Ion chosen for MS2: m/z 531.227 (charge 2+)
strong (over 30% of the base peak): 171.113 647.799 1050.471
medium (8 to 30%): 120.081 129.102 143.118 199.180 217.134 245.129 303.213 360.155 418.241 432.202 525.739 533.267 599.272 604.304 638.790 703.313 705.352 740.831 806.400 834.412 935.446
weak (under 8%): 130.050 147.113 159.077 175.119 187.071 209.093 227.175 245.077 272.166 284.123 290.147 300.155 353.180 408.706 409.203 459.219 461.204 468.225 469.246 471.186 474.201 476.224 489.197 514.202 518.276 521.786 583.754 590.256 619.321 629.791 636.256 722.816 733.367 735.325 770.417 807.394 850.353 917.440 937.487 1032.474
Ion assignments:
m/z 175.119: y1+
m/z 290.147: y2+
m/z 476.224: y3+
m/z 636.256: y4+
m/z 735.325: y5+
m/z 850.353: y6+
Potential peptides: {"NPDVC[Carbamidomethyl]WDR": 0.90}
Mods: carbamidomethylation on C5 | Molecular formula: C44H64N14O15S | Backbone bonds with an ion: 6 of 7 | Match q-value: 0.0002 | Observed mass: 1060.439 Da | Order not shown by the fragments: N1-P2
Probably mixed in: LGEPFDETTADDRK (3+), giving y1+ 147.113, b2+ 171.113, b3+ 300.155, y2+ 303.213, y3+ 418.241, y4+ 533.267, y5+ 604.304, y6+ 705.352, y7+ 806.400, y8+ 935.446, y9+ 1050.471

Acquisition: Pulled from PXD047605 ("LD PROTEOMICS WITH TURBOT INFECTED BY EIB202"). Taxonomy: Scophthalmus maximus. Conditions of this sample: material: liver lipid droplets; time: 48 hours post-injection; treatment: PBS injection (control). Protease used: trypsin. The measurements used Q Exactive HF as the mass spectrometer and HCD for fragmentation.